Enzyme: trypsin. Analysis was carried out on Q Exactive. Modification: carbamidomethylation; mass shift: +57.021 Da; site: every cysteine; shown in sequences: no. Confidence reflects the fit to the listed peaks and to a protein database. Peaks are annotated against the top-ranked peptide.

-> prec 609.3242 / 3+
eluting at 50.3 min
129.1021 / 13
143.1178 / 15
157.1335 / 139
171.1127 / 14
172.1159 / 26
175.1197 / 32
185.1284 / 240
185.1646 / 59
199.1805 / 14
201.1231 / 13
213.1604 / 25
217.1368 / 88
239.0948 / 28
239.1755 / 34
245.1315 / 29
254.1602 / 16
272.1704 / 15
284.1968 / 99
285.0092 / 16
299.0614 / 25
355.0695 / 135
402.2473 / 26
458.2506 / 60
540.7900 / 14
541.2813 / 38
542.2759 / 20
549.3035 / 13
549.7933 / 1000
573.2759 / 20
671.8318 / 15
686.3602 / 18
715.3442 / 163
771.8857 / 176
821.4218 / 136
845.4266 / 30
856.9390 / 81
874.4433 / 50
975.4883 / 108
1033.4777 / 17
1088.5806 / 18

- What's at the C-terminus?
  That is arginine (R).

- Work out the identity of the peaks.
    175.1197 y1+ +R
  402.2473 y4+ +VAG
  845.4266 y8+
  549.7933 y10++ +PR
  671.8318 y12++ +ED
  715.3442 y13++ +S
  771.8857 y14++ +L
  821.4218 y15++ +V
  856.9390 y16++ +A
  185.1284 b2+ +LA
  284.1968 b3+ +V
  540.7900 y10-H2O++
  541.2813 y10-NH3++
  157.1335 a2+
  143.1178 int(AV-CO)
  171.1127 int(AV)
  185.1646 int(VL-CO)
  201.1231 int(LS)
  213.1604 int(VL)
  254.1602 int(PR)

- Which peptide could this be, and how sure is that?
  LAVLSEDPRGWAEVAGR [confident, 99%]

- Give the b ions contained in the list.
  b2 and b3.

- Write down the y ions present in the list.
  y1, y4, y8, y10, y12, y13, y14, y15 and y16.

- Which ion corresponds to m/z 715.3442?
  That's y13++ at m/z 715.3442, in other words the last 13 residues (SEDPRGWAEVAGR), charge 2+.

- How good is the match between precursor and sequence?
  We calculate m/z 609.3234, so the error is +1.4 ppm.